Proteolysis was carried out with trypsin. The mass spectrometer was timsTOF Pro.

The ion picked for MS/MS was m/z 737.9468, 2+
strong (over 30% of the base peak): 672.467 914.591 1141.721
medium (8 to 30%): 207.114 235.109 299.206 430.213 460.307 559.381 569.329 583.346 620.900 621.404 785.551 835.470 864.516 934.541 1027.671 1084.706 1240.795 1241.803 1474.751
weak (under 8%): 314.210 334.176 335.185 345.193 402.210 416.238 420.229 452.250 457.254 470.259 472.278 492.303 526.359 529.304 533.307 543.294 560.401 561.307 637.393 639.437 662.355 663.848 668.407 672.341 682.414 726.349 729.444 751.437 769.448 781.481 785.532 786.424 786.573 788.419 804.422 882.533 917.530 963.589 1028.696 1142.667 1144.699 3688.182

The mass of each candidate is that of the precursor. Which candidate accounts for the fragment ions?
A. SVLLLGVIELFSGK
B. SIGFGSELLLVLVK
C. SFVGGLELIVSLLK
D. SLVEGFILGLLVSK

SFVGGLELIVSLLK, candidate C. The b and y ions that match come to 1 for A, 0 for B, 13 for C and 2 for D.

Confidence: 0.99
Peak labels: 1141.72 = y11, 914.59 = y8, 672.47 = y6, 785.55 = y7, 559.38 = y5, 1084.71 = y10, 207.11 = a2, 430.21 = b5-H2O, 621.40 = y12++ isotope, 620.90 = y12++, 460.31 = y4, 1027.67 = y9, 1241.80 = y12 isotope, 1240.80 = y12, 235.11 = b2, 334.18 = b3, 672.34 = b7-H2O, 543.29 = b6-H2O, 729.44 = precursor-NH3++, 314.21 = SLL internal, 533.31 = a6, 561.31 = b6